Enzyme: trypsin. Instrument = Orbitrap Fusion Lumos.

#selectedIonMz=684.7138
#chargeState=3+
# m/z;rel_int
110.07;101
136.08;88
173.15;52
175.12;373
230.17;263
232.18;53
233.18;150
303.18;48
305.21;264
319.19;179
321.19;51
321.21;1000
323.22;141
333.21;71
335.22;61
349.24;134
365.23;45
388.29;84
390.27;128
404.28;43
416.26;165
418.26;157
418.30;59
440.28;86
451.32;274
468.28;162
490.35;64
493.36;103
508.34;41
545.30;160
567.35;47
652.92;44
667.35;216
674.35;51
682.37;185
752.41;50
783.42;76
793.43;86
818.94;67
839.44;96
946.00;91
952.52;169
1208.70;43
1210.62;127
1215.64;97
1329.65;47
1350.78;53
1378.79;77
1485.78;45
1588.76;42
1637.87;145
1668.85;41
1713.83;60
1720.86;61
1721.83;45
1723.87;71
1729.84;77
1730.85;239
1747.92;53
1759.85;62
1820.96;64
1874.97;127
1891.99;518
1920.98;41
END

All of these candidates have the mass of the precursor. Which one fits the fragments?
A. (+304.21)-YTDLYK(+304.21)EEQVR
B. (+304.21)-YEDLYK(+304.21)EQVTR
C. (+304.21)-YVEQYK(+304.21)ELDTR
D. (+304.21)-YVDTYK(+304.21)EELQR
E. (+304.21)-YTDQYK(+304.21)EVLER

D
Matches among the b and y ions: 2 for A, 3 for B, 4 for C, 12 for D and 2 for E.

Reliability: secure
Explained peaks:
- y1, 175.12
- intact tag, 305.21
- b3, 682.37
- y3, 416.26
- b1, 468.28
- y4, 545.30
- Imm-Y, 136.08
- a1, 440.28
- b6, 1378.79
- b4, 783.42
- b8^2+, 818.94
- a6, 1350.78
- y5, 674.35
- y2, 303.18
- b2, 567.35
- y9, 1485.78